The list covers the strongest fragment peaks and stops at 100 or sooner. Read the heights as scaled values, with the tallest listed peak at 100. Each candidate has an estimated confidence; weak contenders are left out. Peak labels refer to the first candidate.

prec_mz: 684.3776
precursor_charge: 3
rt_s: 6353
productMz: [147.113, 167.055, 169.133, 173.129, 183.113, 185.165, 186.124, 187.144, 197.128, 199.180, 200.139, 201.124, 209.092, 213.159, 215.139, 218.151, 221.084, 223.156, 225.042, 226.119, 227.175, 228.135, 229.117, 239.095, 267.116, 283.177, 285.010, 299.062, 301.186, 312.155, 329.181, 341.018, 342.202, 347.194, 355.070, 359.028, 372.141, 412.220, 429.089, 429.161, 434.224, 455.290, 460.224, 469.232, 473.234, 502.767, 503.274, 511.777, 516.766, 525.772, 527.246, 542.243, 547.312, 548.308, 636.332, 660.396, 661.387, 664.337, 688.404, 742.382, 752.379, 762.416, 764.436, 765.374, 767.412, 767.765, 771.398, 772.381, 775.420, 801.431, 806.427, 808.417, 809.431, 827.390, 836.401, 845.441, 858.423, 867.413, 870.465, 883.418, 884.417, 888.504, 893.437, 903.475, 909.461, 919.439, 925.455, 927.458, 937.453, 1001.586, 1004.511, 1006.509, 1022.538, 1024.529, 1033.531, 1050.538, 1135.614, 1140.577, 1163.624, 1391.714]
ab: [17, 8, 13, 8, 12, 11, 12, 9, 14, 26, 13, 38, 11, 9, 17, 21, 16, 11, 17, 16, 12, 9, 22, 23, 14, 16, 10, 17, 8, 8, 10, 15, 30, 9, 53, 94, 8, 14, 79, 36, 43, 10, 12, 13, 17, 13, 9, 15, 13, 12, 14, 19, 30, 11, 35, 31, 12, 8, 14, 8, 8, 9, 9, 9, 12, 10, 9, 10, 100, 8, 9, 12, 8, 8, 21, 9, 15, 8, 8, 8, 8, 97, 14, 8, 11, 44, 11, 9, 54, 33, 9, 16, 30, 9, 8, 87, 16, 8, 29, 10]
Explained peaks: 147.113 = y_1 +K, 218.151 = y_2 +A, 347.194 = y_3 +E, 434.224 = y_4 +S, 547.312 = y_5 +L, 660.396 = y_6 +I, 775.420 = y_7 +D, 888.504 = y_8 +I, 1001.586 = y_9 +I, 765.374 = b_6, 836.401 = b_7 +A, 937.453 = b_8 +T, 469.232 = b_8^2, 1050.538 = b_9 +L, 525.772 = b_9^2, 1163.624 = b_10 +I, 1391.714 = b_12 +ID, 200.139 = y_2-18, 201.124 = y_2-17, 329.181 = y_3-18, 919.439 = b_8-18, 460.224 = b_8-18^2, 516.766 = b_9-18^2, 909.461 = a_8, 1022.538 = a_9, 342.202 = IID internal, 455.290 = LIID internal
ID: FNAREFATLIIDILSEAK
P(correct): 0.99
PTMs: none | Formula: C94H151N23O28 | Calculated monoisotopic mass: 2050.1099 Da | Share of listed intensity explained: 43% | Bond coverage: 12 of 17 | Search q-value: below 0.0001 | Organism: Mus musculus | Measured neutral mass: 2050.111 Da | Stretches of unproven order: F1-F6

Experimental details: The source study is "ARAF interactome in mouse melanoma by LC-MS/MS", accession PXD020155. In terms of species, the sample is from Mus musculus. The sample: strain: NRAS-mutated mouse melanoma cells; material: cultured melanoma cells; medium: HAM F-12 with 10% fetal bovine serum; extract: anti-ARAF immunoprecipitation, on-bead tryptic digest. The proteins had been digested by trypsin. MS/MS on Q Exactive HF-X, fragmentation by HCD.